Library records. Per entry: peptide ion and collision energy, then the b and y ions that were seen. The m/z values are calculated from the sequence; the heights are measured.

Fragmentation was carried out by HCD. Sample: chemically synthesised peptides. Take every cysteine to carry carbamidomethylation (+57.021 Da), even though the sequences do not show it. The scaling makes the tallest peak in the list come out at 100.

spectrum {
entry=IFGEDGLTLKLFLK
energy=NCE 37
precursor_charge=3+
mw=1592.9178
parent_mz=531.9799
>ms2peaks
• 862.576 → 100 (y7),
• 147.113 → 91 (y1),
• 260.197 → 55 (y2),
• 520.349 → 51 (y4),
• 648.444 → 49 (y5),
• 407.265 → 46 (y3),
• 667.390 → 45 (y12(2+)),
• 261.160 → 44 (b2),
• 761.528 → 44 (y6),
• 1147.708 → 38 (y10),
• 1032.682 → 30 (y9),
• 516.844 → 27 (y9(2+)),
• 574.358 → 25 (y10(2+)),
• 1074.583 → 23 (b10),
• 740.924 → 16 (y13(2+)),
• 975.660 → 15 (y8),
• 431.792 → 11 (y7(2+)),
• 638.879 → 8 (y11(2+)),
• 1187.667 → 8 (b11),
• 1333.773 → 6 (y12),
• 488.334 → 5 (y8(2+)),
• 1276.751 → 5 (y11),
• 318.181 → 4 (b3)
}

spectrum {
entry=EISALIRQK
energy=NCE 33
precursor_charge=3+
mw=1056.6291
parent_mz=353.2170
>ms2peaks
• 544.357 → 100 (y4),
• 657.441 → 73 (y5),
• 431.272 → 39 (y3),
• 329.224 → 38 (y5(2+)),
• 147.113 → 29 (y1),
• 364.742 → 21 (y6(2+)),
• 408.259 → 18 (y7(2+)),
• 728.478 → 12 (y6),
• 272.682 → 7 (y4(2+)),
• 815.510 → 5 (y7),
• 275.171 → 4 (y2),
• 216.140 → 3 (y3(2+))
}

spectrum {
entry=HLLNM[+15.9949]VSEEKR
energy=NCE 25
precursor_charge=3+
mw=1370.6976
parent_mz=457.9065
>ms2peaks
• 648.331 → 100 (y5),
• 313.160 → 67 (b5(2+)),
• 561.285 → 43 (y9(2+)),
• 478.277 → 40 (b4),
• 625.313 → 40 (b5),
• 251.150 → 20 (b2),
• 324.669 → 20 (y5(2+)),
• 617.827 → 20 (y10(2+)),
• 303.214 → 13 (y2),
• 747.400 → 13 (y6),
• 406.210 → 10 (b7(2+)),
• 432.257 → 10 (y3),
• 504.743 → 10 (y8(2+)),
• 152.111 → 7 (y2(2+)),
• 175.119 → 7 (y1),
• 374.203 → 7 (y6(2+)),
• 724.381 → 7 (b6),
• 362.694 → 3 (b6(2+)),
• 364.234 → 3 (b3),
• 447.721 → 3 (y7(2+))
}

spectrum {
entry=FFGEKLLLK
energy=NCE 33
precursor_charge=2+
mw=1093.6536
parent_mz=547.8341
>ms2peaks
• 800.524 → 100 (y7),
• 474.300 → 61 (y8(2+)),
• 147.113 → 32 (y1),
• 947.592 → 21 (y8),
• 295.144 → 19 (b2),
• 400.766 → 16 (y7(2+)),
• 835.471 → 15 (b7),
• 260.197 → 14 (y2),
• 614.460 → 12 (y5),
• 486.365 → 11 (y4),
• 373.281 → 10 (y3),
• 722.387 → 10 (b6),
• 743.503 → 7 (y6),
• 352.166 → 6 (b3),
• 481.208 → 4 (b4),
• 609.303 → 3 (b5)
}